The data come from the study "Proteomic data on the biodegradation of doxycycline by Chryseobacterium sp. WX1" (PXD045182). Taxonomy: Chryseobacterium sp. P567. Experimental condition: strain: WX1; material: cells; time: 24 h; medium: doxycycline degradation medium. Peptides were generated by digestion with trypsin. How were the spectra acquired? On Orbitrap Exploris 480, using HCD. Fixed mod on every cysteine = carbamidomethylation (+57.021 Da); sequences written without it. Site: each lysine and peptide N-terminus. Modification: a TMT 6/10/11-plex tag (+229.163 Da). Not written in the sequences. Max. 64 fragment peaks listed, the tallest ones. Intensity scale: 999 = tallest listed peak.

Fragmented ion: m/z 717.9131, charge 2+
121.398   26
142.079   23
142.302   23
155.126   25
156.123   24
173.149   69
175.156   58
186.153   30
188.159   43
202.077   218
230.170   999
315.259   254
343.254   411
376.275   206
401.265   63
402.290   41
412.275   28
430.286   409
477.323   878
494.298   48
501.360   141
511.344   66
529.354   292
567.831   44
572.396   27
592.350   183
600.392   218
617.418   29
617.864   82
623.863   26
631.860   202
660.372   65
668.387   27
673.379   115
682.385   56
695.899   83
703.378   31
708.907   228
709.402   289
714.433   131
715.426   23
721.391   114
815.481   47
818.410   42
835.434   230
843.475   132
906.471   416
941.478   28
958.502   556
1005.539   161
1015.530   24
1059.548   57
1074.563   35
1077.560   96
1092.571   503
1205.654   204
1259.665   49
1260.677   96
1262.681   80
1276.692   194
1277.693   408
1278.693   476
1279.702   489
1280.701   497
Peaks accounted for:
376.275: y1
477.323: y2
592.350: y3
721.391: y4
835.434: y5
906.471: y6
1005.539: y7
1092.571: y8
343.254: b1
430.286: b2
529.354: b3
600.392: b4
714.433: b5
843.475: b6
958.502: b7
1059.548: b8
703.378: y4-H2O
818.410: y5-NH3
1074.563: y8-H2O
412.275: b2-H2O
511.344: b3-H2O
941.478: b7-NH3
315.259: a1
402.290: a2
501.360: a3
572.396: a4
815.481: a6
708.907: precursor-H2O++
709.402: precursor-NH3++
230.170: whole tag
ID: LSVANEDTK
Assignment confidence: confident, 99%
Other possibilities: n/a
Mods: only the fixed ones; Formula: C56[13C]8H109N13[15N]2O21; Calculated mass: 1433.8132 Da; Precursor error: -1.0 ppm; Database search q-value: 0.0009; Neutral mass: 1433.812 Da; Cleavage: one end was not made by the enzyme; Residues the ladder does not order: none